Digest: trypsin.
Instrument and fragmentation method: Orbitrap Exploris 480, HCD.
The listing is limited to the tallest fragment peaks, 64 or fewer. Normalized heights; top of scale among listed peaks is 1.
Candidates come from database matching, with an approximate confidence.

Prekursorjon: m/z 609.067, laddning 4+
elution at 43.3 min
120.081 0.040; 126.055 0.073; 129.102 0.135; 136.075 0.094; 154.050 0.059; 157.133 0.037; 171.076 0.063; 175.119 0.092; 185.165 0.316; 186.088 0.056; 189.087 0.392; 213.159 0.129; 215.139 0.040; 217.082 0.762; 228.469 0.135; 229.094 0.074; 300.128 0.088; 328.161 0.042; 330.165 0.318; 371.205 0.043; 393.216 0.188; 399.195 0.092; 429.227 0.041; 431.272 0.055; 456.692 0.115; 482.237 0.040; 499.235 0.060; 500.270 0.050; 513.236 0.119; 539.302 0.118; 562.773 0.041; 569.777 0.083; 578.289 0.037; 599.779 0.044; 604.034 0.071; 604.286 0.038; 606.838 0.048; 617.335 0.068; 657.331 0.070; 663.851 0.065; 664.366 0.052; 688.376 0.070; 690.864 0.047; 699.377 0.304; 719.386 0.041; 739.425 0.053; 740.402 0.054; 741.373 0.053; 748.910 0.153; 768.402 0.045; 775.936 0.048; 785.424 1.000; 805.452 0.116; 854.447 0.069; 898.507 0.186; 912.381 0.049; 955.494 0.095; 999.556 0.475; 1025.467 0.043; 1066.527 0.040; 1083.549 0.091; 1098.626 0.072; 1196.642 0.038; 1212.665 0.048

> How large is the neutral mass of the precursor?
The m/z less the proton mass (1.00728), all multiplied by 4, is 2432.239 Da.

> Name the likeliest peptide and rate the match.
{"VLATEDRSDHLIQTDTVNLHR": "99%"}

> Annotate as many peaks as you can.
175.119 y1
185.165 a2
213.159 b2
393.216 b7^2
539.302 y4
562.773 b10^2
739.425 y6
768.402 b7-NH3
785.424 b7
854.447 y7
955.494 y8
1066.527 y9-NH3
1083.549 y9
1196.642 y10
Another precursor seems to contribute: SELVANNVTLPAGEQRK [z=3] - b2 217.082, b3 330.165, y3 431.272, b5 500.270, y5 617.335, y6 688.376, y8 898.507, y9 999.556, y10 1098.626, y11 1212.665